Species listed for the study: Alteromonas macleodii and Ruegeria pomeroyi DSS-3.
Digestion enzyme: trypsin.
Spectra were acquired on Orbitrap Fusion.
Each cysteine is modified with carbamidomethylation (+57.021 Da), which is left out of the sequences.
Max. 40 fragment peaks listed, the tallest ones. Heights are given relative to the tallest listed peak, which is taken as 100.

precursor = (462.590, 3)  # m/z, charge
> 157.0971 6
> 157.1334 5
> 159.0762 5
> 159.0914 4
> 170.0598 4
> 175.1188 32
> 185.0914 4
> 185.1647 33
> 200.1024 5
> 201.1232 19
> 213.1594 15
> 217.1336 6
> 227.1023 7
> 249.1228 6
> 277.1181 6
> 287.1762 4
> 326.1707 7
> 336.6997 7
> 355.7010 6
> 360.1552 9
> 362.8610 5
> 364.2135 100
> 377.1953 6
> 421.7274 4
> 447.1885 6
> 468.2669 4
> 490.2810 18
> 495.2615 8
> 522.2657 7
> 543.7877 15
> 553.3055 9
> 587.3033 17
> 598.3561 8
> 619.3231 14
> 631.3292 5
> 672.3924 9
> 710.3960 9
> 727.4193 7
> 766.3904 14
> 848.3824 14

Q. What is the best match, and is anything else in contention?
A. VLSPFDPALRDR
Chance of being right: 99%

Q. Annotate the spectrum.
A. internal SP-CO 157.0971; y1 175.1188; internal SP 185.0914; a2 185.1647; internal LS 201.1232; b2 213.1594; y6-NH3++ 355.7010; internal PFD 360.1552; y9+++ 362.8610; y6++ 364.2135; y7++ 421.7274; internal SPFD 447.1885; y8++ 495.2615; y9++ 543.7877; internal PALRD 553.3055; y10++ 587.3033; y6-NH3 710.3960; y6 727.4193